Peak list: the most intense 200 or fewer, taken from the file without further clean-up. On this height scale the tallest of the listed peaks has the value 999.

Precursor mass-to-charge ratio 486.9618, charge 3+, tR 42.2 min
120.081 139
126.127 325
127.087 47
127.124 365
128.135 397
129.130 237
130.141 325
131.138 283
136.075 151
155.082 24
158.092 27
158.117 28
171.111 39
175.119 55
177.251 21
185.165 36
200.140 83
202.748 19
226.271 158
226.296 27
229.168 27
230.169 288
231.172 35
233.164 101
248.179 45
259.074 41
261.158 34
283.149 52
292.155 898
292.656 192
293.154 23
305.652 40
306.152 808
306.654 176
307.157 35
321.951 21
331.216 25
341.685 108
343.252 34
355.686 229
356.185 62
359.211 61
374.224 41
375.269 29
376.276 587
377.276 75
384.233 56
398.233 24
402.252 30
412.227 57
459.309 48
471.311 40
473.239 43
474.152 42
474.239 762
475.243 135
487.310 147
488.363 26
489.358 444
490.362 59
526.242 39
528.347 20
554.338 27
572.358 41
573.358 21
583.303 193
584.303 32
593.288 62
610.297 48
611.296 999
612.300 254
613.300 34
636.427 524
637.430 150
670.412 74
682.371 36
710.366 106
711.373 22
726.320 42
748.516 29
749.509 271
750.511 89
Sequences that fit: {"[TMT6plex]-EDHVLFIK[TMT6plex]": 0.99}
Modifications: a TMT 6/10/11-plex tag on the N-terminus and a TMT 6/10/11-plex tag on K8
Chemical formula: C63[13C]8H113N13[15N]2O17
Theoretical neutral mass: 1457.8648 Da
Error: -0.8 ppm
Neutral mass: 1457.864 Da
Annotated peaks: {"120.081": "imm. F", "126.127": "reporter", "127.124": "reporter", "128.135": "reporter", "129.130": "reporter", "130.141": "reporter", "131.138": "reporter", "230.169": "whole tag", "231.172": "whole tag 13C", "233.164": "LF-CO internal", "261.158": "LF internal", "306.152": "b3++", "306.654": "b3++ 13C", "307.157": "b3++ 13C2", "331.216": "a1", "355.686": "b4++", "356.185": "b4++ 13C", "359.211": "b1", "376.276": "y1", "377.276": "y1 13C", "412.227": "b5++", "474.239": "b2", "475.243": "b2 13C", "489.358": "y2", "490.362": "y2 13C", "583.303": "a3", "584.303": "a3 13C", "593.288": "b3-H2O", "611.296": "b3", "612.300": "b3 13C", "613.300": "b3 13C2", "636.427": "y3", "637.430": "y3 13C", "682.371": "a4", "710.366": "b4", "711.373": "b4 13C", "749.509": "y4", "750.511": "y4 13C"}

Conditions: Derived from Homo sapiens. Peptides were produced with trypsin as the protease. Instrument: Orbitrap Fusion; fragmentation: HCD.